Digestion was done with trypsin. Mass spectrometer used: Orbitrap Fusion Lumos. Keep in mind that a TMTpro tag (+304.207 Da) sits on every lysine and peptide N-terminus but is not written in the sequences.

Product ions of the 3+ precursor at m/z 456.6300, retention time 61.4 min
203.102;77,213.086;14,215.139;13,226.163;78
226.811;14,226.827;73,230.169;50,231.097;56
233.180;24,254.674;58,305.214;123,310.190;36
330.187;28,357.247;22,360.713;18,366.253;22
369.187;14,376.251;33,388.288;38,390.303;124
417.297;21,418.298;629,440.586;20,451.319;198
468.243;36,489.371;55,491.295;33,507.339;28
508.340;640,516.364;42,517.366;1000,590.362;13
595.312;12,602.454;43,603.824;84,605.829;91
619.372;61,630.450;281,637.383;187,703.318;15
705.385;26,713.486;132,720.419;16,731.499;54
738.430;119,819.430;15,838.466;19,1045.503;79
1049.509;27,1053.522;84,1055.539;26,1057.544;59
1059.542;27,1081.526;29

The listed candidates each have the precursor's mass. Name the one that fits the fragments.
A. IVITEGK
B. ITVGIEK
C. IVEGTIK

The answer is A. Matching the b and y ions to the spectrum gives 10 for A, 3 for B and 4 for C.

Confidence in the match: very strong, 99%
Peak labels:
internal TE-CO	203.10
internal TE-H2O	213.09
internal IT	215.14
y1++	226.16
internal TE	231.10
y2++	254.67
tag ion	305.21
y3-H2O++	310.19
y4-H2O++	360.71
a1+	390.30
b1+	418.30
y1+	451.32
a2+	489.37
y2+	508.34
b2+	517.37
a3+	602.45
y3-H2O+	619.37
b3+	630.45
y3+	637.38
b4-H2O+	713.49
y4-H2O+	720.42
b4+	731.50
y4+	738.43